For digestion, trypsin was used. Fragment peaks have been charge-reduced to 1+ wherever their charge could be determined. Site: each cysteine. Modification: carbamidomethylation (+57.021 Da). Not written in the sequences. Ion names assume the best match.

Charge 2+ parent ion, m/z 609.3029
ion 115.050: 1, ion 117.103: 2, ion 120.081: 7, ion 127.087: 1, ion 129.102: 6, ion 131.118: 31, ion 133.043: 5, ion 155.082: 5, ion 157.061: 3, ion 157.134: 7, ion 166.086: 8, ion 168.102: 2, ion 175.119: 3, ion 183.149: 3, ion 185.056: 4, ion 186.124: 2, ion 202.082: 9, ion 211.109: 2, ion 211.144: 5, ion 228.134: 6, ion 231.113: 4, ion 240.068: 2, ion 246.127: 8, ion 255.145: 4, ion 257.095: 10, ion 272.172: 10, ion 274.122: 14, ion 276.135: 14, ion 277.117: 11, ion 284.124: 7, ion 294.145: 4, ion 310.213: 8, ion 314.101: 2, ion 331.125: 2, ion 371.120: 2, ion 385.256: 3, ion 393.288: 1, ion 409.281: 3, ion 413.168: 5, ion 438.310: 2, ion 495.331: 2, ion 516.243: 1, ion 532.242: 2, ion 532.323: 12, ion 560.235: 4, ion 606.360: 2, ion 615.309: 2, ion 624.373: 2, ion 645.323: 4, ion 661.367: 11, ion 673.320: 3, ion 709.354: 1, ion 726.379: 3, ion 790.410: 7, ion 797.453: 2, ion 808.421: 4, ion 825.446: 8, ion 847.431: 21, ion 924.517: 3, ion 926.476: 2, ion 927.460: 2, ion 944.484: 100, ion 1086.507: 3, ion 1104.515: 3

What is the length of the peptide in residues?
10 residues.

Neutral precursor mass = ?
Mass (neutral) 1216.591 Da, computed as (m/z − 1.00728) × 2.

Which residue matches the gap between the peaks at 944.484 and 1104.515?
Spacing 160.031 -> cysteine (C) with carbamidomethylation, residue mass 160.031.

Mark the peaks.
175.119 y1; 272.172 y2; 385.256 y3; 532.323 y4; 661.367 y5; 790.410 y6; 847.431 y7; 944.484 y8; 1104.515 y9; 274.122 b2; 255.145 y2-17; 926.476 y8-18; 927.460 y8-17; 1086.507 y9-18; 246.127 a2; 127.087 PG-28 internal; 155.082 PG internal; 183.149 LP-28 internal; 211.144 LP internal; 277.117 EF internal; 284.124 PGE internal; 413.168 PGEE internal; 560.235 PGEEF internal; 673.320 PGEEFL internal; 120.081 immonium F; 133.043 immonium C(cam)

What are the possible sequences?
- ICPGEEFLPR: 0.99

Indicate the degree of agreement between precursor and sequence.
Error in ppm: +0.2 (calculated m/z 609.3028).

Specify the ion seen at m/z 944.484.
The m/z 944.484 peak is y8, meaning the last 8 residues (PGEEFLPR), charge 1+.